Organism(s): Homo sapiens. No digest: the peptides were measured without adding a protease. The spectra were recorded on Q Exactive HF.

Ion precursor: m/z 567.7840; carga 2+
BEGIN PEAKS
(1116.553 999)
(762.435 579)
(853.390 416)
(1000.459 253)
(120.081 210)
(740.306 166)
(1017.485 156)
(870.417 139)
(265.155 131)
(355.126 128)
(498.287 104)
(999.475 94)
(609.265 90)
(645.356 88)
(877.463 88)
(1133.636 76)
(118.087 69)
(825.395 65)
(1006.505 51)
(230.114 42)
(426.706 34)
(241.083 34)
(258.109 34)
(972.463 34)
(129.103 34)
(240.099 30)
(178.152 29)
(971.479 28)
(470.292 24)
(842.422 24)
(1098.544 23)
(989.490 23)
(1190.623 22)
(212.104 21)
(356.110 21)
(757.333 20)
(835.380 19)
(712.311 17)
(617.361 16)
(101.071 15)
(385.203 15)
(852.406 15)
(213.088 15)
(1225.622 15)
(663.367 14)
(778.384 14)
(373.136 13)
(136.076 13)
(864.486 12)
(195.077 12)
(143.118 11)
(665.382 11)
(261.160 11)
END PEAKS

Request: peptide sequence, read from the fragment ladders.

The precursor has m/z 567.7840 and charge 2+, which gives a neutral mass of 1133.553 Da.

Start at 19.018 (water plus a proton) and follow the y series from the C-terminus:
y1 118.087: +99.069 = V
y2 265.155: +147.068 = F
y? 665.382: +400.227 = a gap that this step does not resolve
y? 762.435: +97.053 = P
y? 877.463: +115.028 = D
y? 1006.505: +129.042 = E
Last y ion to whole peptide (MH+): 128.06 = Q

b ladder as read from the N-terminus, with a proton (1.007) as the base:
b2 258.109: +257.102 = a gap that could be A + W, or E + Q
b3 373.136: +115.027 = D
b? 757.333: +384.197 = a gap that this step does not resolve
b? 870.417: +113.084 = L/I
b? 1017.485: +147.068 = F
Taking water and the last b ion from MH+ leaves 99.07 = V

Given the precursor mass, the b ion at 757.333 and the y ion at 665.382 break bonds that are 287.15 apart: a gap that could be M + R

Result: QEDP[gap 287.15]LFV, incomplete where a mass is shown. I and L are not distinguished.

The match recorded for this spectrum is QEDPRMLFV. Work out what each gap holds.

287.15 Da is RM, whose residues add up to 287.142.
Its calculated mass is 1133.554 Da, and the precursor gives 1133.553.

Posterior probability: 0.99
Peak identities: 118.087 y1+ +V | 265.155 y2+ +F | 665.382 y5+ +RML | 762.435 y6+ +P | 877.463 y7+ +D | 1006.505 y8+ +E | 258.109 b2+ +QE | 373.136 b3+ +D | 757.333 b6+ +PRM | 870.417 b7+ +L | 1017.485 b8+ +F | 240.099 b2-H2O+ | 241.083 b2-NH3+ | 355.126 b3-H2O+ | 356.110 b3-NH3+ | 609.265 b5-NH3+ | 740.306 b6-NH3+ | 852.406 b7-H2O+ | 853.390 b7-NH3+ | 426.706 b7-H2O++ | 999.475 b8-H2O+ | 1000.459 b8-NH3+ | 101.071 a1+ | 230.114 a2+ | 842.422 a7+ | 989.490 a8+ | 213.088 DP internal | 261.160 LF internal | 385.203 PRM internal | 498.287 PRML internal | 645.356 PRMLF internal | 120.081 imm F